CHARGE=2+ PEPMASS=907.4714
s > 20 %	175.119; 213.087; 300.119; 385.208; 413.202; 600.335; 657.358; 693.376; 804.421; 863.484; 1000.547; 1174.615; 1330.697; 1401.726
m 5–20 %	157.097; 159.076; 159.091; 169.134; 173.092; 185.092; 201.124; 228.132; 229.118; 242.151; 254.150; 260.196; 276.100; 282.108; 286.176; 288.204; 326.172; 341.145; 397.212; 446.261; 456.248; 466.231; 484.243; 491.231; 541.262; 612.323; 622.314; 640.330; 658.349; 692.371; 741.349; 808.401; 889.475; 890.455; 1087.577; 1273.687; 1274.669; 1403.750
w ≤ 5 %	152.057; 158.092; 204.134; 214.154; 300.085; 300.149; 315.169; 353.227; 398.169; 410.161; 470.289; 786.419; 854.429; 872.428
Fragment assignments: 260.20 y(2), 446.26 y(4), 600.34 y(6), 657.36 y(7), 804.42 y(8), 1000.55 y(10), 1087.58 y(11), 1174.62 y(12), 1273.69 y(13), 1330.70 y(14), 1401.73 y(15), 185.09 b(2), 300.12 b(3), 413.20 b(4), 484.24 b(5), 541.26 b(6), 640.33 b(7), 786.42 y(8)-H2O, 692.37 y(15)-H2O^2, 282.11 b(3)-H2O, 466.23 b(5)-H2O, 622.31 b(7)-H2O, 157.10 a(2), 385.21 a(4), 456.25 a(5), 201.12 int(DI-CO), 213.09 int(PD), 228.13 int(AGV), 229.12 int(DI), 242.15 int(IAG), 315.17 int(AGVS), 326.17 int(PDI), 341.15 int(PGGE)
Best candidate: SPDIAGVSSPVFGPGGELK (confident)
Modified residues: none; Molecular formula: C81H128N20O27; Calculated mass: 1812.9258 Da; Source protein: Transcriptional regulator, IclR family (Rmet_4142, Q1LFR7); Residues: 185-203; Taxon: Cupriavidus metallidurans

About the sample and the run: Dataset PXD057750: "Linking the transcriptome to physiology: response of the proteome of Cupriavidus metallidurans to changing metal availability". This one is from Cupriavidus metallidurans CH34. Experimental condition: medium: Tris-buffered mineral salt medium with sodium gluconate. The digest was prepared with trypsin. Which instrument and fragmentation? Orbitrap Exploris 480 and HCD.